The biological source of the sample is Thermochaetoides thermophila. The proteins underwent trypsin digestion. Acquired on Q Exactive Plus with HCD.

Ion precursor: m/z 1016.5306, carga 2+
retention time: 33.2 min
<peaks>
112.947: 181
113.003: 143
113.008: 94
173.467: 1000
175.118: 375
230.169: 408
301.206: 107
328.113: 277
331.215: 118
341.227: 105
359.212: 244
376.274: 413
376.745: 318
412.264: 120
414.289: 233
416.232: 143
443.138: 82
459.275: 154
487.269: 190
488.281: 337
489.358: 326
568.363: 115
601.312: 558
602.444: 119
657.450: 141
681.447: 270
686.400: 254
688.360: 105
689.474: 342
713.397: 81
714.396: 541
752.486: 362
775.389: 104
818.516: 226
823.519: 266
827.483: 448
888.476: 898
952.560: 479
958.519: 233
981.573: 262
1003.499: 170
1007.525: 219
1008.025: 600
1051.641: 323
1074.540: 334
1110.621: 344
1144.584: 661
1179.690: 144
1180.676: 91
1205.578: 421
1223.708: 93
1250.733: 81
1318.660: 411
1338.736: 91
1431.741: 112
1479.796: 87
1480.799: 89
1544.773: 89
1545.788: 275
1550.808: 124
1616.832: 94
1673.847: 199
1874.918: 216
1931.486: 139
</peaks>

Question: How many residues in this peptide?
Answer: Its length is 17 residues.

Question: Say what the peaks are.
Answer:
175.118,y1
230.169,cleaved tag
331.215,a1
359.212,b1
416.232,b2
459.275,a3
487.269,b3
488.281,y4
601.312,b4
686.400,a5
688.360,y6
714.396,b5
775.389,y7
827.483,b6
888.476,y8
958.519,b7
1003.499,y9
1007.525,p-H2O 2+
1008.025,p-NH3 2+
1074.540,y10
1144.584,b9
1205.578,y11
1318.660,y12
1431.741,y13
1544.773,b13
1545.788,y14
1616.832,y15
1673.847,y16

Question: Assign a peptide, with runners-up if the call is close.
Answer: [TMT6plex]-EGANILMADISAEALER
Certainty: confident
Next best: nothing close

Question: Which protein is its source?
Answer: Putative short-chain protein (CTHT_0010790, G0S0P8, Chaetomium thermophilum), residues 33 to 49.